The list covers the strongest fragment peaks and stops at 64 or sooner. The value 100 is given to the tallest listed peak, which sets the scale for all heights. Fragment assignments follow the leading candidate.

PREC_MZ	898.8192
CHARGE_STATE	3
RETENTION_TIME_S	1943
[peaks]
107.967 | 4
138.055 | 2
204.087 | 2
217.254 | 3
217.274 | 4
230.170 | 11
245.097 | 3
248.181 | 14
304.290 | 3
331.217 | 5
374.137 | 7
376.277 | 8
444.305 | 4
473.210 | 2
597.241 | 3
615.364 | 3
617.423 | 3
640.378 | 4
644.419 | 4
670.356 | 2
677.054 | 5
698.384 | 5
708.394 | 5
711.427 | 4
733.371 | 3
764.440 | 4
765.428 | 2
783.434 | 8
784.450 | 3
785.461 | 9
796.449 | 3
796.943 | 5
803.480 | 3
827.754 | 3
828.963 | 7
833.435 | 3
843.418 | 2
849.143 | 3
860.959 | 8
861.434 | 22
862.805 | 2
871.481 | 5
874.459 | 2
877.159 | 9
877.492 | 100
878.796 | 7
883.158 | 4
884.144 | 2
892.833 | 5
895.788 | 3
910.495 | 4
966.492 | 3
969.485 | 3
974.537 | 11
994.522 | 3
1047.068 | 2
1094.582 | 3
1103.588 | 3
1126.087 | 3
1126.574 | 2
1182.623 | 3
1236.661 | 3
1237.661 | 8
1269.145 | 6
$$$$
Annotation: 230.170 [intact tag], 331.217 [b1], 376.277 [y1], 444.305 [b2], 617.423 [y4], 644.419 [b4], 708.394 [b11²⁺], 764.440 [y13-CH4SO²⁺], 796.449 [y13²⁺], 828.963 [y14-CH4SO²⁺], 860.959 [y14²⁺], 877.492 [precursor-CH4SO³⁺], 892.833 [precursor-H2O³⁺], 966.492 [b16-NH3²⁺], 974.537 [b7], 1103.588 [b8], 1126.087 [y19²⁺], 1182.623 [y9]
Likeliest peptide: [TMT6plex]-TITVSQDEGVRPSTTM[Oxidation]EGLAK[TMT6plex] [probable]
Modifications: a TMT 6/10/11-plex tag on the N-terminus, oxidation on M16 and a TMT 6/10/11-plex tag on K21
Calculated monoisotopic mass: 2693.4311 Da
Precursor error: +1.7 ppm
Backbone bonds with an ion: 9 of 20
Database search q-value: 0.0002
Residues whose order the peaks leave open: T3-V4, S5-D7, G9-R11, S13-E17, G18-A20

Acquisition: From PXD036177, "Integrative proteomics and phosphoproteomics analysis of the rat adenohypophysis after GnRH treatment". The sample was taken from Rattus norvegicus. Sample conditions: material: adenohypophysis; multiplexed conditions: negative control and GnRH (gonadorelin) treated. Cleaved with trypsin. How were the spectra acquired? On Q Exactive HF, using HCD.